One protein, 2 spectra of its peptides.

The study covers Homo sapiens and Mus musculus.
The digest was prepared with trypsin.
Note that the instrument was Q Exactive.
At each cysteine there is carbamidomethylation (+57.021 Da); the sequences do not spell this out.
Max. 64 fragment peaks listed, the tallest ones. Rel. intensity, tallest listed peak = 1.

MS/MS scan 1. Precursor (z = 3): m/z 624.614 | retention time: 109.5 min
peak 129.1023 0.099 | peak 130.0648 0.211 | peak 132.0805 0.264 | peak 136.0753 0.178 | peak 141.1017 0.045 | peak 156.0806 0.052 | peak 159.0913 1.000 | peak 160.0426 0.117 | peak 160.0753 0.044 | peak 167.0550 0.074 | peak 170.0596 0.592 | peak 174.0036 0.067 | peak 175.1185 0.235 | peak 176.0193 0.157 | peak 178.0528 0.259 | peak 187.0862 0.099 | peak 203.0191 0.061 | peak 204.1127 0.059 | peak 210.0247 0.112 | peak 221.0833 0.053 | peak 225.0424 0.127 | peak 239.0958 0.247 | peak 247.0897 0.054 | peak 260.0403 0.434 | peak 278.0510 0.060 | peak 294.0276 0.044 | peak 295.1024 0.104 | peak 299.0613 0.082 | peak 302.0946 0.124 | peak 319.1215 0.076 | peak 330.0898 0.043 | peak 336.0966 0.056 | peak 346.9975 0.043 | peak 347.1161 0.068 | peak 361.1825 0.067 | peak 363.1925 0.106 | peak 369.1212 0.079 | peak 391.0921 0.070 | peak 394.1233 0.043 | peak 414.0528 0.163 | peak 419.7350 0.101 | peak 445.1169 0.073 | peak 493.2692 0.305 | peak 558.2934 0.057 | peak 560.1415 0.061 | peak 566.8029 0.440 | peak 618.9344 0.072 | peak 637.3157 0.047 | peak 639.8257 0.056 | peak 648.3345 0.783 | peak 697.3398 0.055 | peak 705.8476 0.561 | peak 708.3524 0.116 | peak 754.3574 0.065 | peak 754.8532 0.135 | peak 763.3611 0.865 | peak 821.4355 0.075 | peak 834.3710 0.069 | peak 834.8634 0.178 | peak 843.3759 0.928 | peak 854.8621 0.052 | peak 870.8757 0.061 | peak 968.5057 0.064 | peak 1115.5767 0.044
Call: WCDDYFFIAHRGER [99%]
Identified fragments: 136.0753 (imm. Y), 159.0913 (imm. W), 175.1185 (y1), 319.1215 (a2), 347.1161 (b2), 361.1825 (y3), 363.1925 (y6++), 391.0921 (internal CDD), 394.1233 (internal DDY), 419.7350 (y7++), 493.2692 (y8++), 558.2934 (y9-NH3++), 566.8029 (y9++), 618.9344 (prec-NH3+++), 637.3157 (y5-NH3), 639.8257 (y10-NH3++), 648.3345 (y10++), 697.3398 (y11-NH3++), 705.8476 (y11++), 708.3524 (y6-NH3), 754.3574 (y12-H2O++), 754.8532 (y12-NH3++), 763.3611 (y12++), 821.4355 (y7-NH3), 834.3710 (y13-H2O++), 834.8634 (y13-NH3++), 843.3759 (y13++), 968.5057 (y8-NH3), 1115.5767 (y9-NH3)

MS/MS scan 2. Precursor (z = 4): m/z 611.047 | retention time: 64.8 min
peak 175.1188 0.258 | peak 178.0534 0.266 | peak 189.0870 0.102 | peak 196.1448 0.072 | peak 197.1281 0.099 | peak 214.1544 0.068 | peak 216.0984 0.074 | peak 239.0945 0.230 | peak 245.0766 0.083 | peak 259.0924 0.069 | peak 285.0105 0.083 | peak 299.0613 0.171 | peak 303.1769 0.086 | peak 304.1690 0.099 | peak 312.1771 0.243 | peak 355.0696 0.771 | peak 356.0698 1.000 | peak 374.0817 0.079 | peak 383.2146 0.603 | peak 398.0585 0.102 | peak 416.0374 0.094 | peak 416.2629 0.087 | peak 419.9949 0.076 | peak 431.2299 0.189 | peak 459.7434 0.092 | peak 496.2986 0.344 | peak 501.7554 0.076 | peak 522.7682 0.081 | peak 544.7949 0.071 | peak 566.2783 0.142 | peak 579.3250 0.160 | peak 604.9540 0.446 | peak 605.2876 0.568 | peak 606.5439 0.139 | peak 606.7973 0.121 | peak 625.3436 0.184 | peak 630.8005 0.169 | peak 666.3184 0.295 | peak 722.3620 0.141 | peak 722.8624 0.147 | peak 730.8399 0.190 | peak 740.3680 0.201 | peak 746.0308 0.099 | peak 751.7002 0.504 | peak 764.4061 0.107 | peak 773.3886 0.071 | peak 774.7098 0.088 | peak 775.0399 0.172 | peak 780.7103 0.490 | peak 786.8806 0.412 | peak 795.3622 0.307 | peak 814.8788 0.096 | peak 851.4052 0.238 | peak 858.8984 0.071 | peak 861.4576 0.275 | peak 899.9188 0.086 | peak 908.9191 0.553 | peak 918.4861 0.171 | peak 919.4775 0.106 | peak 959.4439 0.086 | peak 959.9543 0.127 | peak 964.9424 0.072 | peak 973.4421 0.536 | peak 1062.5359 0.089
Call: TSGTRATSLGRPEEEEDELAHR [99%]
Identified fragments: 175.1188 (y1), 189.0870 (b2), 245.0766 (internal ED), 259.0924 (internal EE), 304.1690 (y5-H2O++), 312.1771 (y2), 383.2146 (y3), 496.2986 (y4), 544.7949 (b11++), 606.5439 (prec-H2O++++), 606.7973 (prec-H2O++++ 13C), 625.3436 (y5), 722.3620 (b14++), 722.8624 (b14++ 13C), 740.3680 (y6), 751.7002 (y20+++), 780.7103 (y21+++), 786.8806 (b15++), 851.4052 (b16++), 899.9188 (b17-H2O++), 908.9191 (b17++), 973.4421 (b18++)

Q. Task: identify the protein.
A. Oxygen-dependent coproporphyrinogen-III oxidase, mitochondrial (CPOX, P36551, Homo sapiens).

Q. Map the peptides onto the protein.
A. TSGTRATSLGRPEEEEDELAHR (105-126), WCDDYFFIAHRGER (318-331).

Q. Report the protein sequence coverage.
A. 36/454 residues (8%).